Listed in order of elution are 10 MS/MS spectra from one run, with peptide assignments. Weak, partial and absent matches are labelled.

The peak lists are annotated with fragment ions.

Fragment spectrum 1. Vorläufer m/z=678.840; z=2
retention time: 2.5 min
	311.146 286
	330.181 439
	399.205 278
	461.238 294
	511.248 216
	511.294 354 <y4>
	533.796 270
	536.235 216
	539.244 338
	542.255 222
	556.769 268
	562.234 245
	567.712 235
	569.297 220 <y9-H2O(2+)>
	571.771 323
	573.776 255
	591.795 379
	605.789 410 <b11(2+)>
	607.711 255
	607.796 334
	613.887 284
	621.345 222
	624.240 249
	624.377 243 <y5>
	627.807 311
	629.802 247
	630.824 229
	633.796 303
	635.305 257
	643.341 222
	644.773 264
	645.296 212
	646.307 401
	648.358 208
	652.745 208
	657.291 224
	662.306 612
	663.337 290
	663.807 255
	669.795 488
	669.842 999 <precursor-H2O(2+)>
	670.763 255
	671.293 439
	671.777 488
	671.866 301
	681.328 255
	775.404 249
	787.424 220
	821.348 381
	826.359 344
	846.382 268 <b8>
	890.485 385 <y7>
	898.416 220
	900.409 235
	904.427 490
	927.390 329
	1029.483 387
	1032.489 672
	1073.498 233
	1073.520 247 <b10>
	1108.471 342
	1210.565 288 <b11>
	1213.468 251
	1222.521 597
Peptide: GSGHQEHINIHK
Confidence: about even

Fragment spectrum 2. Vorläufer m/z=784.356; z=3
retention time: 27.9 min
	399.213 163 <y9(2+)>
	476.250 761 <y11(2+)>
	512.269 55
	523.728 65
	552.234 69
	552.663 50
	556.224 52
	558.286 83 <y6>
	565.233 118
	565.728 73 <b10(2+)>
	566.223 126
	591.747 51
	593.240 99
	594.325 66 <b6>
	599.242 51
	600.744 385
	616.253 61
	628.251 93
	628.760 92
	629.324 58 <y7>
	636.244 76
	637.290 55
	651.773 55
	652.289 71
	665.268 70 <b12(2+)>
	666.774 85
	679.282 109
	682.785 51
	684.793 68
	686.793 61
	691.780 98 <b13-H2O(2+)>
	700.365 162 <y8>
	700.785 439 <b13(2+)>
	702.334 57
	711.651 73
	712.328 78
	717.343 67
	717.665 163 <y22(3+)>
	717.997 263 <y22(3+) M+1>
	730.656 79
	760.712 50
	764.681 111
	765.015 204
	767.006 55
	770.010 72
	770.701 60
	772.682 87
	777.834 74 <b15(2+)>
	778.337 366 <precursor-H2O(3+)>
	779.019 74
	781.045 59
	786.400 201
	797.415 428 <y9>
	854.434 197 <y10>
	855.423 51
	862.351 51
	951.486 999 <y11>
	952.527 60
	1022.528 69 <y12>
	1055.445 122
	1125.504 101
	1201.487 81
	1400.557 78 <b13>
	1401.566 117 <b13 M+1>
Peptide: AEPPKAPEQEQAAPGPAAGGEAPK and an iron(III) ion in place of three protons (+52.911 Da), position not fixed by the fragments
Confidence: about even

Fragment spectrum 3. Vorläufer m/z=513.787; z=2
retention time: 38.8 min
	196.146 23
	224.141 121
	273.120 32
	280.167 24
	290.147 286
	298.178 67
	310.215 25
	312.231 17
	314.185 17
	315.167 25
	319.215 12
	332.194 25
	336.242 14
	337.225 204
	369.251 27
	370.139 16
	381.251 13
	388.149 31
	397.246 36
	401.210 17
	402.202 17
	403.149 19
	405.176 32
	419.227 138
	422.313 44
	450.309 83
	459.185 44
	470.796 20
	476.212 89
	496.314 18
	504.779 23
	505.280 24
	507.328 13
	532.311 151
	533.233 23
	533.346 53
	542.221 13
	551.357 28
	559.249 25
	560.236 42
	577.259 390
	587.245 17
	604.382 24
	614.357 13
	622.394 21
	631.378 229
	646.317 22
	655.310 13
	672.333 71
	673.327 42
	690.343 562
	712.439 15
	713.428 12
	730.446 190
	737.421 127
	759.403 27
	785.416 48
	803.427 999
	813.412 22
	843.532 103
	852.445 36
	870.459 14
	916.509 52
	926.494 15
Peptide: unknown

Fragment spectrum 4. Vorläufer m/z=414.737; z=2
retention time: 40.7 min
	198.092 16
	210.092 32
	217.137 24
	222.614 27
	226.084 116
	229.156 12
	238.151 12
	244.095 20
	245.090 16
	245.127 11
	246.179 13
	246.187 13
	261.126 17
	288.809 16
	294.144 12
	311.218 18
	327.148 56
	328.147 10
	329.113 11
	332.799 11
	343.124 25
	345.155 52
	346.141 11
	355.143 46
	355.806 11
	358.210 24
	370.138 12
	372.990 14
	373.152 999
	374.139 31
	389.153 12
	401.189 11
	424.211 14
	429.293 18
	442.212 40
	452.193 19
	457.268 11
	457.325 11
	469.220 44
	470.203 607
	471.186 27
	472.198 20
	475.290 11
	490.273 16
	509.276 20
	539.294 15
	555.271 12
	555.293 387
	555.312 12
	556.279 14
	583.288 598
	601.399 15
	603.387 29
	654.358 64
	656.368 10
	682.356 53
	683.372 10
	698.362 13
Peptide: none found

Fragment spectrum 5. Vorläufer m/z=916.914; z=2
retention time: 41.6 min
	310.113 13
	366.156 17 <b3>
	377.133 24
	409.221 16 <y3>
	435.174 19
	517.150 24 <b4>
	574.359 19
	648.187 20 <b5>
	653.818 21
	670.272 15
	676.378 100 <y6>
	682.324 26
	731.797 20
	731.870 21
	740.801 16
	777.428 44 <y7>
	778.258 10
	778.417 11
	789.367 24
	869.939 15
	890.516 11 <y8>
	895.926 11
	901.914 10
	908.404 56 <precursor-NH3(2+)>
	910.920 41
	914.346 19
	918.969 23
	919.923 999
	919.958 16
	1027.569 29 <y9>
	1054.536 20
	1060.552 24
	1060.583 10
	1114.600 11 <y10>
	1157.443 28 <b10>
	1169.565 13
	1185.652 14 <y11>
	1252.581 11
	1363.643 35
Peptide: HNNC[+47.9847]MASHLTPAVYAR
Confidence: highly likely
Monoisotopic mass: 1831.8094 Da; Cleavages seen: 9 of 15; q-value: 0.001; Order not shown by the fragments: H1-N3, P11-V13, Y14-R16

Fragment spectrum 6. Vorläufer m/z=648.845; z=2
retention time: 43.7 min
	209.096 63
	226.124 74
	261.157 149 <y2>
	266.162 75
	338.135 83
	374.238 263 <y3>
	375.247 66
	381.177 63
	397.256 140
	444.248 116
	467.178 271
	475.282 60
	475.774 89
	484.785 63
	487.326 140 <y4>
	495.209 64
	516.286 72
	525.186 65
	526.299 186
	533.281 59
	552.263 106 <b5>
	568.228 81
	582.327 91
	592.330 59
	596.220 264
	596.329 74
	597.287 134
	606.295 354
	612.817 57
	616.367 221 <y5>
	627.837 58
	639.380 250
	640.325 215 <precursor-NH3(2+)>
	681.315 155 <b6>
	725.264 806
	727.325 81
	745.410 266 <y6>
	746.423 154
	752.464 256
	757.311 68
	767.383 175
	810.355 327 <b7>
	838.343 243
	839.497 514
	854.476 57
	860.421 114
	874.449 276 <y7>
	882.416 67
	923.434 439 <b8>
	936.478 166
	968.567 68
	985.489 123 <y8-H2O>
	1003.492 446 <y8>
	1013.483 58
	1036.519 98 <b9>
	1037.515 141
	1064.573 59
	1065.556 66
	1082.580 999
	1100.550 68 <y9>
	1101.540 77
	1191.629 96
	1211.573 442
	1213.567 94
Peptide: LT[-18.0106]PEEEEILNK
Confidence: highly likely
Monoisotopic mass: 1295.6609 Da; Cleavages seen: 8 of 10; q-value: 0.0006; Order not shown by the fragments: L1-T2, N10-K11

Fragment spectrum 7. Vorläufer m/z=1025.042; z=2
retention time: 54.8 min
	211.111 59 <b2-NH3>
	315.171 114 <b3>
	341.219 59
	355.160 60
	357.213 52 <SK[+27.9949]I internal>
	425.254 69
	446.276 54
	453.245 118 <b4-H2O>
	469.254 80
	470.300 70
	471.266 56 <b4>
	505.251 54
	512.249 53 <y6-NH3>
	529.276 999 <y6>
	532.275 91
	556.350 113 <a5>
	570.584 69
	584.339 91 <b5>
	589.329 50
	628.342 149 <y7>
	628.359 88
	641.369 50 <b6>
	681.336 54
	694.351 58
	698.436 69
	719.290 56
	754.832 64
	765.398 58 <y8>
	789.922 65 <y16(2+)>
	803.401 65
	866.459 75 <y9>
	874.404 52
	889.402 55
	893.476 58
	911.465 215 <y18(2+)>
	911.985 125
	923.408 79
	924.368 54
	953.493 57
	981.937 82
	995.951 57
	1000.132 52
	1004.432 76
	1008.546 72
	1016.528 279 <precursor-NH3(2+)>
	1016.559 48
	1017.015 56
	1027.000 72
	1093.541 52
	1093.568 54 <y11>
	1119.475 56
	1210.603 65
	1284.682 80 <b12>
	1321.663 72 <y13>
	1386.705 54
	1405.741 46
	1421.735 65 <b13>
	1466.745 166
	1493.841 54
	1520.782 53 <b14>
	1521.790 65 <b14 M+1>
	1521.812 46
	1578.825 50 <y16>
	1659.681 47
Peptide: VQSK[+27.9949]IGSLDNITHVPGGGNK
Confidence: about even
Alternative assignments: VQS[+27.9949]KIGSLDNITHVPGGGNK (less likely); [+27.9949]-VQSKIGSLDNITHVPGGGNK (less likely)

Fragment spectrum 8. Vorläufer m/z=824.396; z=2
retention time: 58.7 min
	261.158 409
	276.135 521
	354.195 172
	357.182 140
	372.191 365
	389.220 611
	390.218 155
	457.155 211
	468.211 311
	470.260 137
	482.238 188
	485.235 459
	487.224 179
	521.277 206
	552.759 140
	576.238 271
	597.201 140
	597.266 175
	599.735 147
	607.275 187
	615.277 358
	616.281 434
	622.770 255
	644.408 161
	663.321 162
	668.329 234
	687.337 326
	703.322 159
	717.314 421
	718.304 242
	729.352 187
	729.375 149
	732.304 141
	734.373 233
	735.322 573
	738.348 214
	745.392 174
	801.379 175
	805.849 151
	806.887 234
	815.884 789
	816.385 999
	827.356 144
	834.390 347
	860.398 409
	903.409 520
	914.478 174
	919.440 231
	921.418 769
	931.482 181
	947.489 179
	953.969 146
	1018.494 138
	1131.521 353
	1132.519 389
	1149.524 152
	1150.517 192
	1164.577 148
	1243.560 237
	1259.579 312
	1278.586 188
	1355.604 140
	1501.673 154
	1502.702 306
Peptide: no reliable match

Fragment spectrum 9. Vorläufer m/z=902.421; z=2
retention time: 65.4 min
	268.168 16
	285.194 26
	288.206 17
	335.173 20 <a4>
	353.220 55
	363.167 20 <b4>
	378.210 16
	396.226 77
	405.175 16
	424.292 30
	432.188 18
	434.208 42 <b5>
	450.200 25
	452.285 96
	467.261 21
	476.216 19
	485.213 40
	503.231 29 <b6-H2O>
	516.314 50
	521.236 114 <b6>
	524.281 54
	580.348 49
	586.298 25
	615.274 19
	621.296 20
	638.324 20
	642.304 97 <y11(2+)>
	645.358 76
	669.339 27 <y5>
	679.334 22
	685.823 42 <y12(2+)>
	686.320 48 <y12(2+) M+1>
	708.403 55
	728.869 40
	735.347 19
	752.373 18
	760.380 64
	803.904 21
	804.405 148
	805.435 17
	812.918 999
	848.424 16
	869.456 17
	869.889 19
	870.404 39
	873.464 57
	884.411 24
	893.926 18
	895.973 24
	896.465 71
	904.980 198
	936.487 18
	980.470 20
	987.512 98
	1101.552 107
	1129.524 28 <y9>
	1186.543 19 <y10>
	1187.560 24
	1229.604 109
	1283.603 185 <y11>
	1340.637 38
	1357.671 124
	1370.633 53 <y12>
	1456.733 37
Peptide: GSFAASPGPTFDAYYPR
Confidence: highly likely
Monoisotopic mass: 1802.8264 Da; Cleavages seen: 6 of 16; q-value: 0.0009; Order not shown by the fragments: G1-A4, P9-D12, A13-R17

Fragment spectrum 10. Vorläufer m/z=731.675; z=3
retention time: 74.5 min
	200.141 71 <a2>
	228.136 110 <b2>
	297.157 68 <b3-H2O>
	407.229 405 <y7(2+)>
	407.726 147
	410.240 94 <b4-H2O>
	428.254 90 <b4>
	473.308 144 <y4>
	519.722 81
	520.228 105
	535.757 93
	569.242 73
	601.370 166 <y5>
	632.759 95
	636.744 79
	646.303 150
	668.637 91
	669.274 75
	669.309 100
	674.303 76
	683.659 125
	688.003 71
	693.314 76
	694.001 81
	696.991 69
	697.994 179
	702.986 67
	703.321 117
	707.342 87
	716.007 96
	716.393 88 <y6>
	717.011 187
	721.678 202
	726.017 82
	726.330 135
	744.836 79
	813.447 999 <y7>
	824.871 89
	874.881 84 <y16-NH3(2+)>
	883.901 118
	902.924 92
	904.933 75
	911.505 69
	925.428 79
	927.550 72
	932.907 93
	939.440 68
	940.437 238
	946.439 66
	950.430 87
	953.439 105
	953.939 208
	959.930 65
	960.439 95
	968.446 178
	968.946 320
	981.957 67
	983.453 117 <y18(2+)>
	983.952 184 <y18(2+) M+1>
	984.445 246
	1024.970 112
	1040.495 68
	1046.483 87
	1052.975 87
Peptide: NLSLSGHVGFDSLPDQLVNK with an iron(III) ion in place of three protons (+52.911 Da) (unlocalised)
Confidence: about even

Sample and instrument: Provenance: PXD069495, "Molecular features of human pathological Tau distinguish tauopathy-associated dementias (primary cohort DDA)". Taxonomy: Homo sapiens. Cleaved with trypsin. Instrument of acquisition: timsTOF Pro.